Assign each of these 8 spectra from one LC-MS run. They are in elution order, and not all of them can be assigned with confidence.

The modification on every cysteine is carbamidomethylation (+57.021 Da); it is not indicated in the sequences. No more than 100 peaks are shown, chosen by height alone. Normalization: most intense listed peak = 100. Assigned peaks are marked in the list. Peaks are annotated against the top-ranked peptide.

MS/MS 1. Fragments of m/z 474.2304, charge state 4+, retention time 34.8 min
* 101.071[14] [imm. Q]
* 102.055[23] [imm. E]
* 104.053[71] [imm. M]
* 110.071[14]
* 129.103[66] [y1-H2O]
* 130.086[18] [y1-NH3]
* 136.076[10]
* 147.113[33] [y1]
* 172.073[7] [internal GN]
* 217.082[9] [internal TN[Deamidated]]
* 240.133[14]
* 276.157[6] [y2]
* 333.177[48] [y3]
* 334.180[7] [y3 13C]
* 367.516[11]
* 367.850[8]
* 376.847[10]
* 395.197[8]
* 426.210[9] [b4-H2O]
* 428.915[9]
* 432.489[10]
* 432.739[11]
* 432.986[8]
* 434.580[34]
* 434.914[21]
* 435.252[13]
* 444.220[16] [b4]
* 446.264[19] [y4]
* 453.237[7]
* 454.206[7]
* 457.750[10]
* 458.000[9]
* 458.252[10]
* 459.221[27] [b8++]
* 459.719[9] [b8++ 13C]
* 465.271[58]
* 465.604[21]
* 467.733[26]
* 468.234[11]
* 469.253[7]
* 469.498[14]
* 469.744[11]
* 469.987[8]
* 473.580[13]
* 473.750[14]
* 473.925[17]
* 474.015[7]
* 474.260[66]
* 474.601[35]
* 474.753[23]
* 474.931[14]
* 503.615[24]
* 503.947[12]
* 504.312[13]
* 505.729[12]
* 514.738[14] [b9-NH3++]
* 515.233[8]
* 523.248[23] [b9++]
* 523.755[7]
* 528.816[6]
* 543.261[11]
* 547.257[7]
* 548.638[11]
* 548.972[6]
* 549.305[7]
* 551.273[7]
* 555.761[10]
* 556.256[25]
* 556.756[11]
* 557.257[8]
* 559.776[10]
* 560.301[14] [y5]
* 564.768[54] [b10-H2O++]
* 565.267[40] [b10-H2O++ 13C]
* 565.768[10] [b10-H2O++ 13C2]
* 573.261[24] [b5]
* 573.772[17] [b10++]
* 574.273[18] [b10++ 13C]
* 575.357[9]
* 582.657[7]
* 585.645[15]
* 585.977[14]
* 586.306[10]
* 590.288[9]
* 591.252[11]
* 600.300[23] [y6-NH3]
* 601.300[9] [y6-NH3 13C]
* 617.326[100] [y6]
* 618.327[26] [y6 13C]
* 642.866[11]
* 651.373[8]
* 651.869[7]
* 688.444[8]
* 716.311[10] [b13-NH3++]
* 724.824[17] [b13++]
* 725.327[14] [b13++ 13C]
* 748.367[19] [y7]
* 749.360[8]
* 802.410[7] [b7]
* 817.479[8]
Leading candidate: GRTEEKTN[Deamidated]QTMGNIGEK - good; or GRTEEKTNQ[Deamidated]TMGNIGEK - speculative
Positional isomers that this scan does not fully resolve.
Elemental formula: C75H128N24O31S; Matched intensity: 48%

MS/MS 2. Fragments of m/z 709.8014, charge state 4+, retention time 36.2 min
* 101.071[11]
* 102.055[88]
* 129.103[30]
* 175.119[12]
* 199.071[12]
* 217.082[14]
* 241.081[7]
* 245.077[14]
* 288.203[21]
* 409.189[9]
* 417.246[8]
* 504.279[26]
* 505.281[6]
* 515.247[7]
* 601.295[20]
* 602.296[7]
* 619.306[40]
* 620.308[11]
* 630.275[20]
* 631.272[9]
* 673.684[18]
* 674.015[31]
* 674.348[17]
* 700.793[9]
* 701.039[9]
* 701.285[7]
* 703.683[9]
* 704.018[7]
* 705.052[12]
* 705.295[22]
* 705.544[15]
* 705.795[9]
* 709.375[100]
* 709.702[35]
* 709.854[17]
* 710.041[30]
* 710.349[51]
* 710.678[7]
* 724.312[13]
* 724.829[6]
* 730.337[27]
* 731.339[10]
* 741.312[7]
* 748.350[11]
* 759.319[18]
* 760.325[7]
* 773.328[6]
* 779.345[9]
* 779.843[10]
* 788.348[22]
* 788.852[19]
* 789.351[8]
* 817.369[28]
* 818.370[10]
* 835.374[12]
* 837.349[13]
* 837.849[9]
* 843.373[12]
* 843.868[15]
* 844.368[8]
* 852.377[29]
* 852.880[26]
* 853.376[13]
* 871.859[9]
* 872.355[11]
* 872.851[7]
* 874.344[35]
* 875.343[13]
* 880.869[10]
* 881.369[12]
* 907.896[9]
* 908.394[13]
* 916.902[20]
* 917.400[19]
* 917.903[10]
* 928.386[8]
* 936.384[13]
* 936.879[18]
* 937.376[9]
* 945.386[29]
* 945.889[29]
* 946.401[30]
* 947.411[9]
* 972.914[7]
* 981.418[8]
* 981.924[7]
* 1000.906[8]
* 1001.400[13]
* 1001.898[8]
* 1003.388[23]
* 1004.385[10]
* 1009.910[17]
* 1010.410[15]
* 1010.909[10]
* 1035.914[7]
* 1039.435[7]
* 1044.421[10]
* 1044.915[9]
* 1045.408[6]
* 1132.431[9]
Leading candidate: no reliable match

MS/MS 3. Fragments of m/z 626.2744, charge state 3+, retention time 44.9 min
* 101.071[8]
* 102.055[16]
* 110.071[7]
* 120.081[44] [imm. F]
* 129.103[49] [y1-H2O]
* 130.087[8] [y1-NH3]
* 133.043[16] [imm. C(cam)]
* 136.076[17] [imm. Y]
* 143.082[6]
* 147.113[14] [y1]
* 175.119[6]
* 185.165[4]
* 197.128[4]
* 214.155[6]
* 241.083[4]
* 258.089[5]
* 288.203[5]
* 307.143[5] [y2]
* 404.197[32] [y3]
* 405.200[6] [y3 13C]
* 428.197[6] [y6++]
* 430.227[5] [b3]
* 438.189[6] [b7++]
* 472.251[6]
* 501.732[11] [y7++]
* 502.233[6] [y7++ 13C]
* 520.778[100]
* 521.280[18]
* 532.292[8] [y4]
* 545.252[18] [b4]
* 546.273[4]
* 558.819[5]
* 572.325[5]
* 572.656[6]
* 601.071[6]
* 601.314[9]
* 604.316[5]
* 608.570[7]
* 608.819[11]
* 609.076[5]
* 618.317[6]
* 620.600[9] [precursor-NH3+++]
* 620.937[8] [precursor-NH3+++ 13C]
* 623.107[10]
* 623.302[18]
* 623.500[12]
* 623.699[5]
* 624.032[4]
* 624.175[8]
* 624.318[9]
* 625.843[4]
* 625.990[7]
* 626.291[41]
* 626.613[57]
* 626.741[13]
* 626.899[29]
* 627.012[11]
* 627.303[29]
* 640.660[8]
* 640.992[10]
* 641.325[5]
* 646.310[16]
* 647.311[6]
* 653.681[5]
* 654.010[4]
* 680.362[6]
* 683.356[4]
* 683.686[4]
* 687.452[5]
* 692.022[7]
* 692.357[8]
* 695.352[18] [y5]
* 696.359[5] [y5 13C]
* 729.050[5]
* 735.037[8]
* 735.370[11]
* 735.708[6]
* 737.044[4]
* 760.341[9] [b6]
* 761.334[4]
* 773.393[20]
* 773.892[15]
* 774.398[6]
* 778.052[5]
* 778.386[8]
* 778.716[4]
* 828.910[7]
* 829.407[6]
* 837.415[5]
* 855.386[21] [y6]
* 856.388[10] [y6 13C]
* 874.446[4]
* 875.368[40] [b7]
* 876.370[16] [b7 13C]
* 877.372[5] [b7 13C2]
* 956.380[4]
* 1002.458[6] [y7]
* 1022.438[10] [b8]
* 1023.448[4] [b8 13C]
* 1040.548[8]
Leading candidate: RCLDTNDFCYKPCK - firm
Elemental formula: C78H121N23O25S3; Matched intensity: 36%

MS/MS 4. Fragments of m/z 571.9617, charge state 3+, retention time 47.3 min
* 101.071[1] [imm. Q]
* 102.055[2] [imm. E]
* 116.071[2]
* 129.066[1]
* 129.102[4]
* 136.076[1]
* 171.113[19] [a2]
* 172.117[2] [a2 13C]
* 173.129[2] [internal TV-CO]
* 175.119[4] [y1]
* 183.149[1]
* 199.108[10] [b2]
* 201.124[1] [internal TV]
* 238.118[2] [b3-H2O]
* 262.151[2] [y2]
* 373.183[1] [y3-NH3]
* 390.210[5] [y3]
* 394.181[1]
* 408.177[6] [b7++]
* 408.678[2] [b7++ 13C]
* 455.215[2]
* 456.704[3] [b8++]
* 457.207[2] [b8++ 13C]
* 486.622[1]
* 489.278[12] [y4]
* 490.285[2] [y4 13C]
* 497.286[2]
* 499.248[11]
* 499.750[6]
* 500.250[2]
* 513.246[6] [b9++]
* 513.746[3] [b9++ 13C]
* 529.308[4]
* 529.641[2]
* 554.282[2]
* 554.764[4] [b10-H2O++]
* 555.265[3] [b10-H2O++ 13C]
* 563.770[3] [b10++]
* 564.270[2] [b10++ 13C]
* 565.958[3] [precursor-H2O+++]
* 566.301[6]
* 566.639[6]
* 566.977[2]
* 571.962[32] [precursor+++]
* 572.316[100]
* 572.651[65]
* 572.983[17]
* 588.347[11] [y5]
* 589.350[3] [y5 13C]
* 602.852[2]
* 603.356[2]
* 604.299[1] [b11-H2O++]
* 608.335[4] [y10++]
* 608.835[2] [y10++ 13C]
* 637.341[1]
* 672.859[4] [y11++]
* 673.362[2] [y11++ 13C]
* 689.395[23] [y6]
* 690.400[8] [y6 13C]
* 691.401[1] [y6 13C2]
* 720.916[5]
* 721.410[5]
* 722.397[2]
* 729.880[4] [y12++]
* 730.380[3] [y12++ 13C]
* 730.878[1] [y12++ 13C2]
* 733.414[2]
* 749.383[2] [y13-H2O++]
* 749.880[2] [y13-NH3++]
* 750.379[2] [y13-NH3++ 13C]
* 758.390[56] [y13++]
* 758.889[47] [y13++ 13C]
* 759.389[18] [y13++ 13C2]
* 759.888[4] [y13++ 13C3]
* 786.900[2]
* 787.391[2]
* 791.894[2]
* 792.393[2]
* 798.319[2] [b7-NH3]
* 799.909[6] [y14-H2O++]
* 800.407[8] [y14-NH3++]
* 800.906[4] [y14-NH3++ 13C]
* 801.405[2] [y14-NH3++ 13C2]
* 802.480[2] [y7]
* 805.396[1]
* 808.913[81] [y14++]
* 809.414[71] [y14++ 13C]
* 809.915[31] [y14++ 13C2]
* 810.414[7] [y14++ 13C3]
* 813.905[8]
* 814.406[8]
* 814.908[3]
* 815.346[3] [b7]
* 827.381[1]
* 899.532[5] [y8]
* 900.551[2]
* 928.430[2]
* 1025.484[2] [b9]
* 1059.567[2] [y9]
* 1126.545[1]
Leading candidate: PTGNERCPLTVVQSR - firm
Elemental formula: C70H120N24O24S; Matched intensity: 66%

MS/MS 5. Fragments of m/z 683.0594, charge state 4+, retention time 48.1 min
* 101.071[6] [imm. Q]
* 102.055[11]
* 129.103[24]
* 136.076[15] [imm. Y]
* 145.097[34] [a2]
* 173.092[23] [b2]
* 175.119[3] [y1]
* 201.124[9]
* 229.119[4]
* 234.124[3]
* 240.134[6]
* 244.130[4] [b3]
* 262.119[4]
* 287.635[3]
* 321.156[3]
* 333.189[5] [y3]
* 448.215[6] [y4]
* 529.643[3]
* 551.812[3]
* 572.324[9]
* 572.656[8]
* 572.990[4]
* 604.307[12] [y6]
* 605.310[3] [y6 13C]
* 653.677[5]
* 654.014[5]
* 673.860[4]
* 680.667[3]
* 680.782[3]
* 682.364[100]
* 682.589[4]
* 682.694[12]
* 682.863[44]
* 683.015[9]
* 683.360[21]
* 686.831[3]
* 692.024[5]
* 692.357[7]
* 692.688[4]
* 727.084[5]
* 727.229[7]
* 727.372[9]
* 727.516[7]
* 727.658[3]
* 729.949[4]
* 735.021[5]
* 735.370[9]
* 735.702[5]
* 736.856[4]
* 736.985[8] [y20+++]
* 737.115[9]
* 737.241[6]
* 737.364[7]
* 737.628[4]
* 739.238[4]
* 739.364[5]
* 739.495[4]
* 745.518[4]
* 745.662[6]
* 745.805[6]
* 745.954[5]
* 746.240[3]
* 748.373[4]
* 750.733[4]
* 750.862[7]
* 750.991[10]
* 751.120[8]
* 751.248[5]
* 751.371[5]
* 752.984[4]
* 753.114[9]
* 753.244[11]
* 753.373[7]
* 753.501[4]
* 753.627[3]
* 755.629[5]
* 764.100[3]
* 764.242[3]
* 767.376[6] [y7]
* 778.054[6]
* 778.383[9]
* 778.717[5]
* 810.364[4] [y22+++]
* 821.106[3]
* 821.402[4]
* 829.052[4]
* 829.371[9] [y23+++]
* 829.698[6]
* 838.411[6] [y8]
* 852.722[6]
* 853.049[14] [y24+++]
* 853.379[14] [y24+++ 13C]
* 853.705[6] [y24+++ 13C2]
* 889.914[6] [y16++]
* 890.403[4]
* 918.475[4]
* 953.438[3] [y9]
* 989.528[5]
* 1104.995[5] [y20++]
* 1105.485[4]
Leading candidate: TAAGGYSDDIN[Deamidated]KQHDTTN[Deamidated]AYGVDTGR - fair; or TAAGGYSDDINKQ[Deamidated]HDTTN[Deamidated]AYGVDTGR - speculative
Positional isomers that this scan does not fully resolve.

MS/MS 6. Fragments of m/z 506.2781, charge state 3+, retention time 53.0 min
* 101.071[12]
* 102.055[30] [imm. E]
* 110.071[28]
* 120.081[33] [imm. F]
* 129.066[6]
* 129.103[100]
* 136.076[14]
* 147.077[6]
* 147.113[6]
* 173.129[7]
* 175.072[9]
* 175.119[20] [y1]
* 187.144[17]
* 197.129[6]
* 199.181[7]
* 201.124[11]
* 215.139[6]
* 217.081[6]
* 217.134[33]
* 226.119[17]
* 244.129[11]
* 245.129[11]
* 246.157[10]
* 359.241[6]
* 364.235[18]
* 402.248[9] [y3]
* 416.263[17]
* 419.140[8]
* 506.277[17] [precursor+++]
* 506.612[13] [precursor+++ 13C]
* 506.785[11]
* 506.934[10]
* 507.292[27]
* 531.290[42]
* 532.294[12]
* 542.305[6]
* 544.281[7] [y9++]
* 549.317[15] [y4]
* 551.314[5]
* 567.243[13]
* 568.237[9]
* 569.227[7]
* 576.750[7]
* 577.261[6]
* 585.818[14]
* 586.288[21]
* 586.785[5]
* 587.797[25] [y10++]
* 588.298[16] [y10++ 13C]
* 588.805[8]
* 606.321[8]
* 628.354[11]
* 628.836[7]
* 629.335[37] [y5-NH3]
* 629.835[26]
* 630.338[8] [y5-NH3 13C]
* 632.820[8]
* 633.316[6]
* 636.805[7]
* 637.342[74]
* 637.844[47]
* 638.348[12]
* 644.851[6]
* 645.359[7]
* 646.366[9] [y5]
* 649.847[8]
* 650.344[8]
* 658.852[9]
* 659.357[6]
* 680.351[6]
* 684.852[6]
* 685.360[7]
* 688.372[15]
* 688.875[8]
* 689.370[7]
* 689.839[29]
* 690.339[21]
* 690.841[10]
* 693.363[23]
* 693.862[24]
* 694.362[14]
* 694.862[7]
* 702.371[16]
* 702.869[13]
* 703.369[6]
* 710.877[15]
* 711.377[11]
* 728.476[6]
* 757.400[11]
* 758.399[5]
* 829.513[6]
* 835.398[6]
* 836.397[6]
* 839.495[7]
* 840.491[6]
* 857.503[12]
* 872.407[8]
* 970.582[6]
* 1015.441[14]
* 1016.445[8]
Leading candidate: KTISS[Dehydrated]EDKPFNLR - speculative; or KTISSED[Dehydrated]KPFNLR - speculative; or KTISSE[Dehydrated]DKPFNLR - speculative
Positional isomers that this scan does not fully resolve.

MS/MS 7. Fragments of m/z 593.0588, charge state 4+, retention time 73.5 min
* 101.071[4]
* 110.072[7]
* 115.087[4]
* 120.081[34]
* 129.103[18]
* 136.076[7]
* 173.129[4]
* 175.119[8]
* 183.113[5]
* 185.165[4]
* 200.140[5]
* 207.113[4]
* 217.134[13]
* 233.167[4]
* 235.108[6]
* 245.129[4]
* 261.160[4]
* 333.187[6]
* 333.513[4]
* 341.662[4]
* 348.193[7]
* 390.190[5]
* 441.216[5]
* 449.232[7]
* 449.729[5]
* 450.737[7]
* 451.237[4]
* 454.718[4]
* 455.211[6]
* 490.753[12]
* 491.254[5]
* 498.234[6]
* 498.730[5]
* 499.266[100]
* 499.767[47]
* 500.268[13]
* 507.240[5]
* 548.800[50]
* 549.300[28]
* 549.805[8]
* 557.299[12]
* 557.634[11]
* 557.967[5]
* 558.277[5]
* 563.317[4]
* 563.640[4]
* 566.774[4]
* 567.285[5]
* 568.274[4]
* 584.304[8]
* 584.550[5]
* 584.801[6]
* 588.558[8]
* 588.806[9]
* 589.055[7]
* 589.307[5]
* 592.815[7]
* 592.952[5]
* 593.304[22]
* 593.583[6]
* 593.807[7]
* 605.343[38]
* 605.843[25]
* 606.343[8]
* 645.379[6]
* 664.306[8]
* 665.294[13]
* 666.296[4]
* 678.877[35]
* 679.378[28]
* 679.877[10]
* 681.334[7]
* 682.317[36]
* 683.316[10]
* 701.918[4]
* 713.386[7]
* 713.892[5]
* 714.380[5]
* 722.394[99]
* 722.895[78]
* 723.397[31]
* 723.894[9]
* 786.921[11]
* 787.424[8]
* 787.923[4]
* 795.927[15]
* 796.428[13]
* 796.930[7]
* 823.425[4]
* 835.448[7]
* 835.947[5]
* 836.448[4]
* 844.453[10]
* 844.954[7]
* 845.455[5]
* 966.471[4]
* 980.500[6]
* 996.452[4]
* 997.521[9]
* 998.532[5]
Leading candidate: no peptide assigned

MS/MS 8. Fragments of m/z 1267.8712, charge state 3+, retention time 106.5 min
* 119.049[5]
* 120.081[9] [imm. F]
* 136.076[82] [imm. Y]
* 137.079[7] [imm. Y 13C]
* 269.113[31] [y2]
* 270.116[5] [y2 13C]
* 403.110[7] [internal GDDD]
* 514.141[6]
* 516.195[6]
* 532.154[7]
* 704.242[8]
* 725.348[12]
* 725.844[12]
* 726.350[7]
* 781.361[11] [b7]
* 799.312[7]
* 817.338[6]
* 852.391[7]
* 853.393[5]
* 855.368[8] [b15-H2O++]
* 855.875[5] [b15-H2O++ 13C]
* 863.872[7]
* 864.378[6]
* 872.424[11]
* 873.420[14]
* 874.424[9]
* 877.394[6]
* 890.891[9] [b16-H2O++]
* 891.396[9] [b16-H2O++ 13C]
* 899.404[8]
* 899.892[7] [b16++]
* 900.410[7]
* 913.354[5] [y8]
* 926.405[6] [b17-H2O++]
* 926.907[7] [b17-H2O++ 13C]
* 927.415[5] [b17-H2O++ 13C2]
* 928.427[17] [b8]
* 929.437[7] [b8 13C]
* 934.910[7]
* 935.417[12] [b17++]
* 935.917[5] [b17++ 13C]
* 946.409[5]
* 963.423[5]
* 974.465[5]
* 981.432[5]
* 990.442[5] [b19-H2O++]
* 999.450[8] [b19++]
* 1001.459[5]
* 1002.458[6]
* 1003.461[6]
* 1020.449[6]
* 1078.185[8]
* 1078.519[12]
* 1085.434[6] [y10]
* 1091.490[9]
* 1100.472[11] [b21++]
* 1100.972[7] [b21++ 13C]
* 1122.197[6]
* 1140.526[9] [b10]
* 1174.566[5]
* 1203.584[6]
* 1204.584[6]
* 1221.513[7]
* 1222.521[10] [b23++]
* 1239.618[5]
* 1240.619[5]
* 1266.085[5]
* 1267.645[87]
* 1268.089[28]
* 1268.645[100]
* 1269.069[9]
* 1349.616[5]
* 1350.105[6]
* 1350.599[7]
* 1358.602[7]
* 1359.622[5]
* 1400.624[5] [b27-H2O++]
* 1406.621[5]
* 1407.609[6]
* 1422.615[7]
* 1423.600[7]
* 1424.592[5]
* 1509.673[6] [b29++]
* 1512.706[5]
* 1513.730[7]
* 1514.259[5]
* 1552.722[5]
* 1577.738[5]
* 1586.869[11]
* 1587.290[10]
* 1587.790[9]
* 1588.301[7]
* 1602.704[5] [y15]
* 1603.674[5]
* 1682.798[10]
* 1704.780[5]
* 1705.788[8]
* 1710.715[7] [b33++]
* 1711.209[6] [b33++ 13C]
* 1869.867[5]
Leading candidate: GFGSEFRFPDQNEN[Deamidated]TAAGASDPFSSVTAEGDDDLYS - tentative; or GFGSEFRFPDQN[Deamidated]ENTAAGASDPFSSVTAEGDDDLYS - speculative; or GFGSEFRFPDQ[Deamidated]NENTAAGASDPFSSVTAEGDDDLYS - speculative
Positional isomers that this scan does not fully resolve.

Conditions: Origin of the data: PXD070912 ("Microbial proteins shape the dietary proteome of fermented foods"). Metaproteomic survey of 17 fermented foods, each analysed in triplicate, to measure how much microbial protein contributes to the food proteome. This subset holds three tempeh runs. Experimental condition: material: tempeh; extract: SDS lysate, S-Trap tryptic peptides. Protein cleavage by trypsin. MS instrument: Orbitrap Exploris 480 | fragmentation: HCD.